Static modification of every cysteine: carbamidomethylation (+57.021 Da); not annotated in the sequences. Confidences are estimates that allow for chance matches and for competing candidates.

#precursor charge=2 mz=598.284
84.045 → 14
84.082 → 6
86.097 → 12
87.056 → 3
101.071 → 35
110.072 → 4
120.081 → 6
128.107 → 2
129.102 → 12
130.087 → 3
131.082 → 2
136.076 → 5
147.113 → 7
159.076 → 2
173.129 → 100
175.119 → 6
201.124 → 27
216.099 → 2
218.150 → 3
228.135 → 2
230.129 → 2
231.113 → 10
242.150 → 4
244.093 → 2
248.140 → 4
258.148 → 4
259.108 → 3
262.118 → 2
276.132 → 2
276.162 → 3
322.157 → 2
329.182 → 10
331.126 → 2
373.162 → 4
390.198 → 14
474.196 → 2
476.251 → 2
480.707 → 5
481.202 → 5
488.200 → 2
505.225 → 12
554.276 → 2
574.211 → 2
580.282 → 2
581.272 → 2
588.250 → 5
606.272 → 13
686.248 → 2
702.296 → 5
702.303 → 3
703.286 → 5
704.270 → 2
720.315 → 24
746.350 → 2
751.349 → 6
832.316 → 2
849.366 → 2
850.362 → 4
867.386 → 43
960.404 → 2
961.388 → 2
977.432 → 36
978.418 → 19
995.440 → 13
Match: SLQFNTDNEK
Assignment confidence: 99%
PTMs: none
Matched intensity: 81%
Backbone bonds with an ion: 7 of 9
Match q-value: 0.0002
Residues whose order the peaks leave open: S1-L2, N8-E9
Interpreted peaks: a2 at 173.129, y7 at 867.386, y8-H2O at 977.432, imm(Q) at 101.071, b2 at 201.124, y6 at 720.315, y8-NH3 at 978.418, imm(E-H2O) at 84.045, y3 at 390.198, y8 at 995.440, y5 at 606.272, y4 at 505.225, imm(L/I) at 86.097, y1-H2O at 129.102, b3 at 329.182, y1 at 147.113, imm(F) at 120.081, imm(K-NH3) at 84.082, y6-NH3 at 703.286, internal LQ at 242.150, y2-H2O at 258.148, y7-NH3 at 850.362, imm(N) at 87.056, y1-NH3 at 130.087, y6-H2O at 702.303, b4 at 476.251, internal NE at 244.093, internal FN at 262.118, y7-H2O at 849.366, internal NT at 216.099, y4-NH3 at 488.200, internal NTD at 331.126

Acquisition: Biological source: Verticillium dahliae JR2. Experimental condition: strain: JR2; material: mycelium; medium: simulated xylem medium; time: 2 days; extract: GFP pull-down eluate. Peptides were produced with trypsin as the protease. Mass spectrometer: Q Exactive HF. Fragment peaks have been charge-reduced to 1+ wherever their charge could be determined.